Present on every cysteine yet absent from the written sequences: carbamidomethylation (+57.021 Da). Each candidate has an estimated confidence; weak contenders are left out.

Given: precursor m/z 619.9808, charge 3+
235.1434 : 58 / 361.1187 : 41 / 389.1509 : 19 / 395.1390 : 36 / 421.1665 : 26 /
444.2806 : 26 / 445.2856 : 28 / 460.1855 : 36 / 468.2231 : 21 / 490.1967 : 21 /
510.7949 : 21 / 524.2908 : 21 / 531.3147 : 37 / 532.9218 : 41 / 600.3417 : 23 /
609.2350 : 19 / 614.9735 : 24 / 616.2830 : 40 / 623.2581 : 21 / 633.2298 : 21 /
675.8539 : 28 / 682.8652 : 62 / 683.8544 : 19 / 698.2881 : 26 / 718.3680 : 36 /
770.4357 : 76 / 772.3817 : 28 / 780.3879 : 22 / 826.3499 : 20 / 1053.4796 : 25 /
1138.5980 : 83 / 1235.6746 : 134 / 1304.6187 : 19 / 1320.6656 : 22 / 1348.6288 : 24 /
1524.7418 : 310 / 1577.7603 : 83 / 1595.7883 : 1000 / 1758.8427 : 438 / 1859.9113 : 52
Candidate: VYACEVTHQGLS[Dehydrated]SPVTK
Reliability: 80%
Lower-ranked matches: VYACEVT[Dehydrated]HQGLSSPVTK [5%]
Same sequence; the site is what is uncertain.
Fragment assignments (top candidate): 235.1434 [a2]; 361.1187 [int ACE]; 389.1509 [int CEV]; 395.1390 [int YAC]; 444.2806 [y4]; 460.1855 [int ACEV]; 490.1967 [int CEVT]; 531.3147 [y5]; 600.3417 [y6]; 623.2581 [b5]; 682.8652 [y13(2+)]; 770.4357 [y8]; 1235.6746 [y12]; 1524.7418 [y14]; 1577.7603 [y15-H2O]; 1595.7883 [y15]; 1758.8427 [y16]

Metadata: Sample: Homo sapiens. The digestion used trypsin. What were the spectra measured on? timsTOF Pro. Charge deconvolution was applied to those fragments whose charge was readable.